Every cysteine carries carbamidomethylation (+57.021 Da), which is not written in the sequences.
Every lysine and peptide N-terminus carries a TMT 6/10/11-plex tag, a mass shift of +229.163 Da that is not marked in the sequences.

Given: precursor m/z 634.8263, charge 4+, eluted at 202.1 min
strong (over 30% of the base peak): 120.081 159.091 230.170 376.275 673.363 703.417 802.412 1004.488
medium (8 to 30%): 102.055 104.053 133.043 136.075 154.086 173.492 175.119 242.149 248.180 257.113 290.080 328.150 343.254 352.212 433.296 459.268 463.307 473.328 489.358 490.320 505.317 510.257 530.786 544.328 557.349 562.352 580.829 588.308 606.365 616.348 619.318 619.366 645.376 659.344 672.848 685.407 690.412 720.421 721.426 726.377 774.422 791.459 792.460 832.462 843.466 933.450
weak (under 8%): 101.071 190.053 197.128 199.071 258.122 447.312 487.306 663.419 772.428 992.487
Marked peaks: immonium Q (101.071); immonium E (102.055); immonium M (104.053); immonium C(cam) (133.043); immonium W (159.091); tag ion (230.170); LQ internal (242.149); AW internal (258.122); CE internal (290.080); EPT internal (328.150); b1 (343.254); y4^2 (352.212); y1 (376.275); y2-H2O (487.306); y2 (505.317); b4 (544.328); y3 (606.365); y4-H2O (685.407); y4 (703.417); a6 (774.422); b6 (802.412); y5 (832.462); b7 (933.450); y6 (992.487); b8 (1004.488)
Candidates:
  IGGSEEMAWLQICEPTEK - 0.99
Mods: only the fixed ones
Molecular formula: C105[13C]8H180N24[15N]2O35S2
Monoisotopic mass: 2535.2755 Da
Explained intensity: 55%
Bond coverage: 11 of 17
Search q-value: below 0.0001
Observed mass: 2535.276 Da

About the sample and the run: In terms of species, the sample is from Sus scrofa domesticus. The sample: strain: Large White; material: myocardial tissue. The digestion used trypsin. Precursors were fragmented using HCD; instrument: Orbitrap Fusion.